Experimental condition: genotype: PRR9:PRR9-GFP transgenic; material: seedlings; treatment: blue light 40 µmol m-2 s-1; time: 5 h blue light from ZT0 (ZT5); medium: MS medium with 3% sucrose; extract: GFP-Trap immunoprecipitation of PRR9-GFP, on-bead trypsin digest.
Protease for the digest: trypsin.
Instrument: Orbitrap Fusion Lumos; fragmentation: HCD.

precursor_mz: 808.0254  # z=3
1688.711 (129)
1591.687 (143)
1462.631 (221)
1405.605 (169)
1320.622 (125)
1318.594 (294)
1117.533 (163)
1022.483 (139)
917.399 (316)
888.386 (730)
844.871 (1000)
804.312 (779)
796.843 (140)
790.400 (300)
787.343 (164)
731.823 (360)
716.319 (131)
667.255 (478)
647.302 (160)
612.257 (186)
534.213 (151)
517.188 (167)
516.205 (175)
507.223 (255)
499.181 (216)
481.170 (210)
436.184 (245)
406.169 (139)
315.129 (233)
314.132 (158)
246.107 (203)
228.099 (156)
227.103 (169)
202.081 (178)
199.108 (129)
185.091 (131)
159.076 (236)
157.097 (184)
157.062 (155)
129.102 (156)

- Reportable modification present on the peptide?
  Yes, it has carbamidomethylation on C20 and carbamidomethylation on C22.

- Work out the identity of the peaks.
  436.184 = y3 +C(cam)EK, 507.223 = y4 +A, 667.255 = y5 +C(cam), 804.312 = y6 +H, 917.399 = y7 +L, 1117.533 = y9 +SL, 1318.594 = y12 +GGS, 1405.605 = y13 +S, 1462.631 = y14 +G, 731.823 = y14^2, 1591.687 = y15 +E, 1688.711 = y16 +P, 844.871 = y16^2, 888.386 = y17^2 +S, 159.076 = b2 +TG, 246.107 = b3 +S, 534.213 = b6 +SSN, 647.302 = b7 +I, 129.102 = y1-H2O, 787.343 = y15-H2O^2, 228.099 = b3-H2O, 315.129 = b4-H2O, 516.205 = b6-H2O, 517.188 = b6-NH3, 716.319 = b8-H2O, 157.097 = internal SP-CO, 185.091 = internal SP, 199.108 = internal PE-CO, 202.081 = internal SN, 227.103 = internal PE, 314.132 = internal SPE

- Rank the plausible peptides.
  TGSSSNISPEGSGGSSLLHC(cam)AC(cam)EK
ID confidence: very strong, 99%

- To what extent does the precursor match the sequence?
  Against the calculated m/z of 808.0252, the error is +0.3 ppm.

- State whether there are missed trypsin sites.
  None were missed.

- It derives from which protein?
  ADP-ribosylation factor GTPase-activating protein AGD3 (AGD3, Q5W7F2), residues 716 to 739; the same sequence is also encoded elsewhere (other genes: 3).

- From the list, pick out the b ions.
  b2, b3, b6 and b7.